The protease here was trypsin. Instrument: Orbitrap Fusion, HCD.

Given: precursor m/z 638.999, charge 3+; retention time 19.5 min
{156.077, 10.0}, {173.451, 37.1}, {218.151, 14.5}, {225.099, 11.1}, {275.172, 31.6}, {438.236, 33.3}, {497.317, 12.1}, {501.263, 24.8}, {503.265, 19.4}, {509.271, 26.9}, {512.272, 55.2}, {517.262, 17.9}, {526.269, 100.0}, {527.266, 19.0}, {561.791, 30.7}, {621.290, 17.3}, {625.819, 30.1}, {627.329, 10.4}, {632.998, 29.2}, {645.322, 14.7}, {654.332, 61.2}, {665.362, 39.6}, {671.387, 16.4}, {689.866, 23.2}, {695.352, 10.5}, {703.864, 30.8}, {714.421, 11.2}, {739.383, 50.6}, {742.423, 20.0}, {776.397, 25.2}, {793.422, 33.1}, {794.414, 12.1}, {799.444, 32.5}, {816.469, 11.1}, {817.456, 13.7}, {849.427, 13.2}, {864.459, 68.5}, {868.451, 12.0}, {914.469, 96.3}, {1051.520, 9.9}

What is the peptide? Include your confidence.
* RGVIASSAGN[Deamidated]HAQGVAYGAK | 0.99

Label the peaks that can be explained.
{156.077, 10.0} none, {173.451, 37.1} none, {218.151, 14.5} y2, {225.099, 11.1} none, {275.172, 31.6} y3, {438.236, 33.3} y4, {497.317, 12.1} b5, {501.263, 24.8} y10(2+), {503.265, 19.4} none, {509.271, 26.9} y5, {512.272, 55.2} none, {517.262, 17.9} b11-18(2+), {526.269, 100.0} b11(2+), {527.266, 19.0} none, {561.791, 30.7} b12(2+), {621.290, 17.3} none, {625.819, 30.1} b13(2+), {627.329, 10.4} none, {632.998, 29.2} prec-18(3+), {645.322, 14.7} b14-18(2+), {654.332, 61.2} b14(2+), {665.362, 39.6} y7, {671.387, 16.4} b7, {689.866, 23.2} none, {695.352, 10.5} b15-17(2+), {703.864, 30.8} b15(2+), {714.421, 11.2} none, {739.383, 50.6} b16(2+), {742.423, 20.0} b8, {776.397, 25.2} y8-17, {793.422, 33.1} y8, {794.414, 12.1} none, {799.444, 32.5} b9, {816.469, 11.1} none, {817.456, 13.7} none, {849.427, 13.2} b18(2+), {864.459, 68.5} y9, {868.451, 12.0} none, {914.469, 96.3} b10, {1051.520, 9.9} none

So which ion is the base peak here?
m/z 526.269 is b11(2+): the first 11 residues (RGVIASSAGNH), charge 2+.